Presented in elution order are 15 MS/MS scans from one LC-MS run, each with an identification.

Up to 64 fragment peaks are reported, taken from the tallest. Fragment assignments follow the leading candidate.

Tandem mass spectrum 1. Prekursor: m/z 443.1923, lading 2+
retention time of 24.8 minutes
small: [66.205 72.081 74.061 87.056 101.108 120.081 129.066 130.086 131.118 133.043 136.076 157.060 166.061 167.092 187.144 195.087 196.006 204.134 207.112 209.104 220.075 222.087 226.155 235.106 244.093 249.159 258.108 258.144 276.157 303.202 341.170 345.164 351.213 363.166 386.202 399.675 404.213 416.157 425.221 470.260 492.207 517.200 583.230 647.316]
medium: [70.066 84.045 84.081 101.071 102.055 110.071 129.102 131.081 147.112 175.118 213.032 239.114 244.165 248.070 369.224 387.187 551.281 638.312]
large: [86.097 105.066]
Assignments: E-H2O immonium (84.05); K-NH3 immonium (84.08); Q immonium (101.07); K immonium (101.11); E immonium (102.06); F immonium (120.08); y1-H2O (129.10); y1-NH3 (130.09); C(cam) immonium (133.04); y1 (147.11); a2 (220.08); b2 (248.07); y2-H2O (258.14); y2 (276.16); int SFQ (363.17); y3-H2O (386.20); y3-NH3 (387.19); y6(2+) (399.68); y3 (404.21); int SFQE (492.21); y4 (551.28); y5 (638.31)
Putative IDs:
- SC[+57.0215]SFQEK | 99%

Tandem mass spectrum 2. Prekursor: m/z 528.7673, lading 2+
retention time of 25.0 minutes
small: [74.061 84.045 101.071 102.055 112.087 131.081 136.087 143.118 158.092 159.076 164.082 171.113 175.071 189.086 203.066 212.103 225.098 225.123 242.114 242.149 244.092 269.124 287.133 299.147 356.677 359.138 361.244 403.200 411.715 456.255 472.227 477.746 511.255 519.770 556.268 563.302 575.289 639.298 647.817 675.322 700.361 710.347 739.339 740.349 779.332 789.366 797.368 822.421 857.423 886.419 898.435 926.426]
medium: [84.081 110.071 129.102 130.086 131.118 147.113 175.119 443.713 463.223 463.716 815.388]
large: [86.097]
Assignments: T immonium (74.06); Q-NH3 immonium (84.05); K-NH3 immonium (84.08); L/I immonium (86.10); Q immonium (101.07); H immonium (110.07); y1-H2O (129.10); y1-NH3 (130.09); y1 (147.11); int SD-CO (175.07); int SD (203.07); int HS (225.10); b2-NH3 (225.12); b2 (242.15); int QD (244.09); y3 (361.24); y8-H2O(2+) (463.22); y8-NH3(2+) (463.72); y8(2+) (472.23); y5 (563.30); y6 (700.36); b7-H2O (779.33); y7 (815.39); y8-NH3 (926.43)
Putative IDs:
- IQDHSDTLK | 99%

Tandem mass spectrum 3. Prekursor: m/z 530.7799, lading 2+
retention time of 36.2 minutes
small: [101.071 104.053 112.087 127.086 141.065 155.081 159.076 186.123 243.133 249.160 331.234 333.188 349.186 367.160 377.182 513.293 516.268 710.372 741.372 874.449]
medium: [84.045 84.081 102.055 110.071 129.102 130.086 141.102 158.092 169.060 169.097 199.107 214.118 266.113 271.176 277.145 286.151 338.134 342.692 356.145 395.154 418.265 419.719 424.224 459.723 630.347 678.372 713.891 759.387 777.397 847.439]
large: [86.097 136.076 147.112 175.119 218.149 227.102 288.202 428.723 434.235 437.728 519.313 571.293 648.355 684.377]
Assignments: L/I immonium (86.10); H immonium (110.07); R-NH3 immonium (112.09); Y immonium (136.08); y1-NH3 (158.09); y1 (175.12); a3 (186.12); b3 (214.12); y5-H2O(2+) (277.15); y5(2+) (286.15); y3 (333.19); y6(2+) (342.69); a4 (349.19); b4 (377.18); y7(2+) (424.22); y4 (434.24); y5 (571.29); y6 (684.38); y7 (847.44)
Putative IDs:
- GGVYLHTSAR | 99%
Probable second peptide in the scan: EGPEETSLAK, charge 2, m/z 530.76; its peaks: y1 (147.11); y2 (218.15); y3 (331.23); y4 (418.27); y5 (519.31); y6 (648.36); y7 (777.40); y8 (874.45)

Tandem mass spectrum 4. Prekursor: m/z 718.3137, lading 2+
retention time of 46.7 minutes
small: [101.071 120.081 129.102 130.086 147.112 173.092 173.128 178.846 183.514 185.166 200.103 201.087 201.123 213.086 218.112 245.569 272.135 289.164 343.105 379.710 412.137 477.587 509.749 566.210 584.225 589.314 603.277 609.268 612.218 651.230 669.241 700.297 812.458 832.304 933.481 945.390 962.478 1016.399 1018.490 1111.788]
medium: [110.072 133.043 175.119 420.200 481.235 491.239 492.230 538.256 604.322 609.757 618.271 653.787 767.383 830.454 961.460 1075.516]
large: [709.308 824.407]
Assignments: H immonium (110.07); C(cam) immonium (133.04); a2 (173.09); y1 (175.12); b2 (201.09); y2-NH3 (272.14); y2 (289.16); b3-H2O (343.11); int C[+57.0215]GGH (412.14); y3 (420.20); y8(2+) (481.24); y4 (491.24); y9(2+) (509.75); y10(2+) (538.26); a6 (584.23); y5 (604.32); y11-NH3(2+) (609.76); b6 (612.22); y11(2+) (618.27); b7-H2O (651.23); y12(2+) (653.79); b7 (669.24); p-H2O(2+) (709.31); y6 (767.38); y7 (824.41); b8 (832.30); b9 (945.39); y8 (961.46); y9 (1018.49); y10 (1075.52)
Putative IDs:
- EAC[+57.0215]GGHGYLAMNR | 99%

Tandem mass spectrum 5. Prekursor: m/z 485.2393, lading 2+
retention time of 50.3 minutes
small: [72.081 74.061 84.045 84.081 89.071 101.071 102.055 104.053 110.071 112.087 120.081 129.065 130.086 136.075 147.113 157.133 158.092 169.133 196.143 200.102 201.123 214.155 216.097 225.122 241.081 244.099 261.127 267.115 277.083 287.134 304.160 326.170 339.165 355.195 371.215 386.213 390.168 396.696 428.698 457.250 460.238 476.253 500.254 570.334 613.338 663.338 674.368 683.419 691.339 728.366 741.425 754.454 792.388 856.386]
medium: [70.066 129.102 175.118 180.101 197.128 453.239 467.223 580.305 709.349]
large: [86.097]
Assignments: E-H2O immonium (84.05); L/I immonium (86.10); E immonium (102.06); M immonium (104.05); R-NH3 immonium (112.09); Y immonium (136.08); y1-NH3 (158.09); y1 (175.12); b2-CH4SO (197.13); b2 (261.13); y2-NH3 (287.13); y2 (304.16); b3-CH4SO (326.17); b3 (390.17); y6-CH4SO(2+) (396.70); y6(2+) (428.70); p-CH4SO(2+) (453.24); y3 (467.22); y4 (580.31); y5-H2O (691.34); y5 (709.35); y6-CH4SO (792.39); y6 (856.39)
Putative IDs:
- LM[+15.9949]ELYER | 99%

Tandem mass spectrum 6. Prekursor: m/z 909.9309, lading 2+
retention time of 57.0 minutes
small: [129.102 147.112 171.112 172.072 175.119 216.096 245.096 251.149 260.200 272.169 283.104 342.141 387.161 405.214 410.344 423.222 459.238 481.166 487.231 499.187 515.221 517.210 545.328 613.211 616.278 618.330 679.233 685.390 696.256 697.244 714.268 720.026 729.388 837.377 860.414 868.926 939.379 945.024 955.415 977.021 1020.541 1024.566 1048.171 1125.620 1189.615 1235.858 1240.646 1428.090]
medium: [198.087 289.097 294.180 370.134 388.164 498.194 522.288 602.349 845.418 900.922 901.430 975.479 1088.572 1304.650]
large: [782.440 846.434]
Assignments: y1-H2O (129.10); y1 (147.11); int GN (172.07); b2-H2O (198.09); b2 (216.10); int PM[+15.9949] (245.10); y2 (260.20); b4-NH3 (370.13); b4 (387.16); b5-NH3 (498.19); b5 (515.22); y5 (545.33); y6 (602.35); b6-NH3 (613.21); y7-CH4SO (685.39); b7-NH3 (714.27); y8-CH4SO (782.44); y16-NH3(2+) (837.38); y8 (846.43); p-H2O(2+) (900.92); p-NH3(2+) (901.43); b9-H2O (955.42); y9 (975.48); y10-CH4SO (1024.57); y10 (1088.57); y11-CH4SO (1125.62); y11 (1189.62); y12-CH4SO (1240.65); y12 (1304.65)
Putative IDs:
- QSGNQDTLEPM[+15.9949]GPSTIK | 99%

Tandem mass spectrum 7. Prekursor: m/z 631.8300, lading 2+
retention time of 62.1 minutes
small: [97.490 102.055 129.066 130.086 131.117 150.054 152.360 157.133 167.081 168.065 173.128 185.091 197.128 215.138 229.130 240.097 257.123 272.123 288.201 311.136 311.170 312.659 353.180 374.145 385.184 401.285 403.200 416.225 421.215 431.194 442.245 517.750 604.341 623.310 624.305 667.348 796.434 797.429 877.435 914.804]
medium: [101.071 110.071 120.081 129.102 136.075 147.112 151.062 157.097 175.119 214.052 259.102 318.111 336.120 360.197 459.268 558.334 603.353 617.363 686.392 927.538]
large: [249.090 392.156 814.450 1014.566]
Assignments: Q immonium (101.07); y1 (175.12); b2-CH4SO (185.09); y2-NH3 (229.13); b2 (249.09); int QQ (257.12); b3-CH4SO (272.12); b3-H2O (318.11); b3 (336.12); y3 (360.20); b4-H2O (431.19); y4 (459.27); y5 (558.33); p-NH3(2+) (623.31); y6 (686.39); y7-NH3 (797.43); y7 (814.45); y8 (927.54); y9 (1014.57)
Putative IDs:
- TM[+15.9949]SLQQVVNAR | 99%

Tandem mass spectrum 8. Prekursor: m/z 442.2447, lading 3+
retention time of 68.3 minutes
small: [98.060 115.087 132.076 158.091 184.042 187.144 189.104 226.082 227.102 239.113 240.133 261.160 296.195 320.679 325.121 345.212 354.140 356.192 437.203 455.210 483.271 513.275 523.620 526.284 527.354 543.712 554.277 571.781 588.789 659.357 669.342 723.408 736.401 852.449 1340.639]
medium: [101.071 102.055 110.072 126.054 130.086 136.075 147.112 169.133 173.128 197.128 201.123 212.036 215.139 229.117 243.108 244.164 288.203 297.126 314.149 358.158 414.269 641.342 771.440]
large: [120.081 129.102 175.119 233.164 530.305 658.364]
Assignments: Q immonium (101.07); E immonium (102.06); y1-NH3 (158.09); y1 (175.12); a2 (201.12); b2 (229.12); y2 (288.20); int LQN (356.19); b3 (358.16); b4-H2O (437.20); b4 (455.21); y4-NH3 (513.28); a5 (526.28); y4 (530.31); b5 (554.28); y5-NH3 (641.34); y5 (658.36); y6 (771.44)
Putative IDs:
- VEEPVLQNQIR | 99%

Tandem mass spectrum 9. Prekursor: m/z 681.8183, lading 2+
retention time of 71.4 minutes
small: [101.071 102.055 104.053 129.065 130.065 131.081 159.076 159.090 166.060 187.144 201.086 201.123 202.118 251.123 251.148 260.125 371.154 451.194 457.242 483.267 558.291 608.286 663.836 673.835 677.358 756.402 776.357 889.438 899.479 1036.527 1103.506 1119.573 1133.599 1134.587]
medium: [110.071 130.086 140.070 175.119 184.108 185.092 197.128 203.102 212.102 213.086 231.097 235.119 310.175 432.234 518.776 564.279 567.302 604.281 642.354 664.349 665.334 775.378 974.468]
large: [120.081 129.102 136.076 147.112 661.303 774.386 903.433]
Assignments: E immonium (102.06); a2 (131.08); b2 (159.08); W immonium (159.09); y1 (175.12); b3 (260.13); b4-H2O (371.15); y3 (432.23); y5 (604.28); y6 (661.30); y7 (774.39); y8 (903.43); y9 (974.47); y10 (1103.51)
Putative IDs:
- SATEAELGGDAWR | 99%

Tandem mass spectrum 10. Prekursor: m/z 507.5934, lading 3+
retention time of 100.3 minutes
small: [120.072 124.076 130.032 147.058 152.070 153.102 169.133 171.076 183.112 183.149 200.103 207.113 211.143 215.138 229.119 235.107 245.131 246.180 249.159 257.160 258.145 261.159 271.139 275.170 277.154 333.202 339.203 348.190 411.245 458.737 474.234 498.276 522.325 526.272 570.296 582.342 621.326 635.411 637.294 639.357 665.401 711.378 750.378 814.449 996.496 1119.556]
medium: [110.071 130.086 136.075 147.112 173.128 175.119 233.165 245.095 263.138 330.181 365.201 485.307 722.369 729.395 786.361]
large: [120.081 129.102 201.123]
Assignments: F immonium (120.08); y1-H2O (129.10); y1-NH3 (130.09); y1 (147.11); a2 (173.13); b2-H2O (183.11); int PL-CO (183.15); b2 (201.12); int SF-CO (207.11); int PL (211.14); int IT (215.14); int FI-CO (233.17); int SF (235.11); int PM[+15.9949] (245.10); y2-H2O (257.16); y2-NH3 (258.15); int FI (261.16); y2 (275.17); b3-H2O (330.18); y6-CH4SO(2+) (333.20); int PLQ (339.20); b3 (348.19); y6(2+) (365.20); y4 (485.31); y6-CH4SO (665.40); y6 (729.40); y9-CH4SO (996.50)
Putative IDs:
- ISFITDDPM[+15.9949]PLQK | 99%

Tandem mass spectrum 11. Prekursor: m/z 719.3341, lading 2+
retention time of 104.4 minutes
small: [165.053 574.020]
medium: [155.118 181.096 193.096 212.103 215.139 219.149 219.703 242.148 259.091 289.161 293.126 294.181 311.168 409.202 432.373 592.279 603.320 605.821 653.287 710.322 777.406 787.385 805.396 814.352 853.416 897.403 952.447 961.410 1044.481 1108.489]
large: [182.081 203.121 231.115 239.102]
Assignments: a2 (203.12); b2 (231.12); p-H2O(2+) (710.32); y7 (814.35); y8 (961.41); y9-CH4SO (1044.48); y9 (1108.49)
Putative IDs:
- VMVFFSSC[+57.0215]M[+15.9949]SVK | 90%

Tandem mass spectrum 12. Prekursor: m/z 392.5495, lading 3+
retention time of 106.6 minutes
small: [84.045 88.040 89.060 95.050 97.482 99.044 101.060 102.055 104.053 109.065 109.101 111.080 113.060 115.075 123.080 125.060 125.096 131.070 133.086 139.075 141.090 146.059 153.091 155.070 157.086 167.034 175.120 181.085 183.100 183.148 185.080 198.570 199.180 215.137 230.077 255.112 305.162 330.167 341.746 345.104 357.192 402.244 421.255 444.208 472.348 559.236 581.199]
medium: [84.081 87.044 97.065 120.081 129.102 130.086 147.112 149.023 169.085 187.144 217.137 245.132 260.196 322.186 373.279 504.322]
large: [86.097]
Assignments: K-NH3 immonium (84.08); L/I immonium (86.10); D immonium (88.04); M immonium (104.05); y1-H2O (129.10); y1-NH3 (130.09); y1 (147.11); y3(2+) (187.14); b2 (215.14); y2 (260.20); b3 (330.17); int DND (345.10); y3 (373.28); b4 (444.21); y4 (504.32); b5 (559.24)
Putative IDs:
- TLDNDIMLIK | 99%

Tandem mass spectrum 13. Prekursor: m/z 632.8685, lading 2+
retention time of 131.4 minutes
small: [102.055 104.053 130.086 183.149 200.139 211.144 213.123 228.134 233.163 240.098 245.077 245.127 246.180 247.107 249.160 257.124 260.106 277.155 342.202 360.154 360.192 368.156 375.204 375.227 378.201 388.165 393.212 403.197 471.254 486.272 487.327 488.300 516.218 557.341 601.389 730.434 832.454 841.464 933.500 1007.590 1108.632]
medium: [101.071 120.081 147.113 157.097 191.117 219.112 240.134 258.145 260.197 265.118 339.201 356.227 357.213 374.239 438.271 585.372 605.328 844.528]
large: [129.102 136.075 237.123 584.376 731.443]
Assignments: Q immonium (101.07); F immonium (120.08); a2 (129.10); y1-NH3 (130.09); Y immonium (136.08); y1 (147.11); b2 (157.10); int PI-CO (183.15); int QV-CO (200.14); int PI (211.14); int QV (228.13); int TY-CO (237.12); b3-H2O (240.13); int FP (245.13); y2 (246.18); int TY-H2O (247.11); int YL-CO (249.16); b3 (258.15); int TY (265.12); int YL (277.16); int PIQ (339.20); y3-H2O (356.23); y3-NH3 (357.21); int TYL-H2O (360.19); y3 (374.24); int TYL (378.20); b4-H2O (403.20); int PIQV (438.27); int FPIQ (486.27); y4 (487.33); y5 (584.38); y6 (731.44); y7 (844.53); y8 (1007.59); y9 (1108.63)
Putative IDs:
- GVTYLFPIQVK | 99%

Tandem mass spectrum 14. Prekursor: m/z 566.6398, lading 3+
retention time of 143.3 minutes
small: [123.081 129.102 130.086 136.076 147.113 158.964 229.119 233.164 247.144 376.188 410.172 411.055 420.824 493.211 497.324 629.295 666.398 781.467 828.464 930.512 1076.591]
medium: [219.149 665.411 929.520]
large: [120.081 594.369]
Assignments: F immonium (120.08); Y immonium (136.08); a2 (219.15); int LD (229.12); b2 (247.14); int FLD (376.19); int DFF (410.17); y4 (497.32); y5 (594.37); y6 (665.41); y7 (828.46); y8 (929.52); y9 (1076.59)
Putative IDs:
- VFLDFFTYAPPKPR | 99%

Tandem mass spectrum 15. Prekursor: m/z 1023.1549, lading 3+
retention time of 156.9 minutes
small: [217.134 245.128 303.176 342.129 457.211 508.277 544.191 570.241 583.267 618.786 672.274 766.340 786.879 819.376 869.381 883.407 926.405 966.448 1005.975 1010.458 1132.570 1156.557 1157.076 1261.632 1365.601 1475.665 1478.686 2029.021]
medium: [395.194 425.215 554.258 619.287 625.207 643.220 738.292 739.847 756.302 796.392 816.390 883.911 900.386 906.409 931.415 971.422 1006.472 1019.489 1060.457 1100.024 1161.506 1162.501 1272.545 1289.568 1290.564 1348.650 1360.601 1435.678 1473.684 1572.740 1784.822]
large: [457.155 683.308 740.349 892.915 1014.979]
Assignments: int PF-CO (217.13); int PF (245.13); y2 (303.18); int PED (342.13); int PEDD (457.16); int PFPD (457.21); int PEDDL (570.24); b6-H2O (625.21); b6 (643.22); b7-H2O (738.29); b7 (756.30); y13(2+) (786.88); y6 (819.38); b8 (869.38); y15-H2O(2+) (883.91); y15(2+) (892.92); y7 (906.41); b9 (926.41); y16(2+) (966.45); y17-H2O(2+) (1005.98); y17-NH3(2+) (1006.47); y17(2+) (1014.98); y8 (1019.49); y19(2+) (1100.02); y9 (1132.57); y20(2+) (1156.56); y10 (1261.63); y11 (1348.65); y12 (1435.68); y13 (1572.74); y15 (1784.82)
Putative IDs:
- [+42.0106]-GSPEDDLIGIPFPDHSSELLSC[+57.0215]LNEQR | 90%

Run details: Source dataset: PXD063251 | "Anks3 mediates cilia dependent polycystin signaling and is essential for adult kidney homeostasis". Sample species: Mus musculus. Sample details: strain: Pkd1 flox/flox; Pax8rtTA; TetOCre; material: primary kidney cell culture; extract: anti-Anks3 immunoprecipitate, 75 kDa gel band. Proteolytic enzyme: trypsin. Acquisition instrument: Q Exactive Plus.